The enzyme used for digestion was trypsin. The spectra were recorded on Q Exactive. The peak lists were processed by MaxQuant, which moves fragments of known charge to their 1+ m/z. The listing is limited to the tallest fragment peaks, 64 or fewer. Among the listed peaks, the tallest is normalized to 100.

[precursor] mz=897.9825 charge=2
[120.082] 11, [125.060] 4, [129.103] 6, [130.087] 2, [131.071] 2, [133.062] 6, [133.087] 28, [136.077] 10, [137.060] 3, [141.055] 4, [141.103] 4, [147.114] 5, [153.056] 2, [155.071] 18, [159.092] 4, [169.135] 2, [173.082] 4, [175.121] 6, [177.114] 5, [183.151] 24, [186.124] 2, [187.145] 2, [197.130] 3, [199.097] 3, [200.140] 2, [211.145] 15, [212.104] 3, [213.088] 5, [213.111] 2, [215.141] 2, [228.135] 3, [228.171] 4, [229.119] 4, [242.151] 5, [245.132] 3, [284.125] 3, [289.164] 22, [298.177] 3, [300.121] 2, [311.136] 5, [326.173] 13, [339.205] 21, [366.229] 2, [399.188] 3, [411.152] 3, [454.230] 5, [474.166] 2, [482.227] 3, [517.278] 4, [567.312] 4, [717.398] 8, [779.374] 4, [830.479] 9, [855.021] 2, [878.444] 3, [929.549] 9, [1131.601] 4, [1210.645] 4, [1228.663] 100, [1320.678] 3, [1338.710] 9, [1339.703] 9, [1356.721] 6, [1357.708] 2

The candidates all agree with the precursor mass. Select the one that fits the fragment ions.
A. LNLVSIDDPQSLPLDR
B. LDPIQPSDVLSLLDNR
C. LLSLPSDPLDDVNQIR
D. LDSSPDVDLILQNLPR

Candidate B, LDPIQPSDVLSLLDNR. Per candidate, the matched b and y ions number 2 for A, 12 for B, 1 for C and 2 for D.

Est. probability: 99%
Peaks accounted for:
mz,ion
175.121,y1
183.151,internal PI-CO
211.145,internal PI
213.088,internal DP
229.119,b2
242.151,internal IQ
289.164,y2
298.177,a3
300.121,internal PSD
326.173,b3
339.205,internal PIQ
399.188,internal PSDV
454.230,internal DPIQ
517.278,y4
567.312,b5
717.398,y6
830.479,y7
929.549,y8
1131.601,y10
1210.645,y11-H2O
1228.663,y11
1338.710,y12-H2O
1339.703,y12-NH3
1356.721,y12